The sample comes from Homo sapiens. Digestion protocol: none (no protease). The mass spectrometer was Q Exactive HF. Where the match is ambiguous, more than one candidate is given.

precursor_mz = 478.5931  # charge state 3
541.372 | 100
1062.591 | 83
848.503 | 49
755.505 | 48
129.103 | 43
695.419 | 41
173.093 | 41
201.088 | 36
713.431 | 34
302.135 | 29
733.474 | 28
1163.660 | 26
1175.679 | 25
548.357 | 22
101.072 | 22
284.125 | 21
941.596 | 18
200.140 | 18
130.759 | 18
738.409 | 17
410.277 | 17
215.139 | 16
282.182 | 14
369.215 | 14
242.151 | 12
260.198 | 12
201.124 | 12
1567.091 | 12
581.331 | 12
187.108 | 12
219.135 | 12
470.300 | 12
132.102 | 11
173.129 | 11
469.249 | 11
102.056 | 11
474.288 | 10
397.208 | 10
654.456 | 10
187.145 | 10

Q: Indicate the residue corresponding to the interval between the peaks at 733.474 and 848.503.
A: Taking the difference yields 115.029, in agreement with aspartate (D), residue mass 115.027.

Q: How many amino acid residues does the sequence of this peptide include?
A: 12 residues.

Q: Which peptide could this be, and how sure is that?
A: EEIDVDGKFIRL [99%]

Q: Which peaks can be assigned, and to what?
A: 102.056 (a(1)); 132.102 (y(1)); 474.288 (y(8)++); 548.357 (y(4)); 733.474 (y(6)); 848.503 (y(7)); 1062.591 (y(9)); 1175.679 (y(10))
Further peaks fit a co-eluting peptide: AETLPALKI (2+), giving 201.088 (b(2)); 260.198 (y(2)); 302.135 (b(3)); 541.372 (y(5)); 654.456 (y(6)); 755.505 (y(7))